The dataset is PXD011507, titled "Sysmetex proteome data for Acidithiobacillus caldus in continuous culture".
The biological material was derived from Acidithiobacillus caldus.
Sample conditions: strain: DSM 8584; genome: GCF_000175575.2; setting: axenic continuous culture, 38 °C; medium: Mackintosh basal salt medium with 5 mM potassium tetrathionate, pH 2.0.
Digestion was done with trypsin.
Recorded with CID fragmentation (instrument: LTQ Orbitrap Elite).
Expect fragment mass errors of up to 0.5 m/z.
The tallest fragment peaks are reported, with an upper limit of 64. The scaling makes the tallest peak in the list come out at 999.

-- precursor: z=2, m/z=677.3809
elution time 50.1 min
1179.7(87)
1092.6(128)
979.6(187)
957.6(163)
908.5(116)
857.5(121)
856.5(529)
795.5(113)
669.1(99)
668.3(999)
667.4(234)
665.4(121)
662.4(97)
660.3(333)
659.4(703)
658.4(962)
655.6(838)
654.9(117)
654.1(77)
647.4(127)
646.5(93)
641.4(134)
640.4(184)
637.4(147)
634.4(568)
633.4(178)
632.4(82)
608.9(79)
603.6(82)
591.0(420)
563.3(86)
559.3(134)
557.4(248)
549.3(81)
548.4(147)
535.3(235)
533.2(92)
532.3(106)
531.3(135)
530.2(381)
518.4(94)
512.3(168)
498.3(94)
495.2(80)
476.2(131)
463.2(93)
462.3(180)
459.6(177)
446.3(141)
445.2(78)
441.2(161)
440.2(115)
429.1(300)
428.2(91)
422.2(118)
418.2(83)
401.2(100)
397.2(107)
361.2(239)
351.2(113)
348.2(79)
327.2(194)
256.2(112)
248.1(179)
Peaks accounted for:
397.2,b3
428.2,y4-H2O
429.1,y8++
446.3,y4
498.3,b4
557.4,y10++
559.3,y5
665.4,b6-NH3
668.3,p-H2O++
795.5,b7
856.5,y8
857.5,y8 13C
908.5,b8
957.6,y9
979.6,b9
1092.6,b10
1179.7,b11
Possible sequences:
- (pyro)-QERTPSLLALSR, probability 99%
Formula: C58H100N18O19; Precursor error: +4.5 ppm; Intensity explained: 28%; Cleavages seen: 8 of 11; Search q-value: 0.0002; From protein: Transketolase (BAE27_14770, A0A1E7YWH2); Location: 511-522; Organism: Acidithiobacillus caldus; Order not shown by the fragments: Q1-E2, P5-L7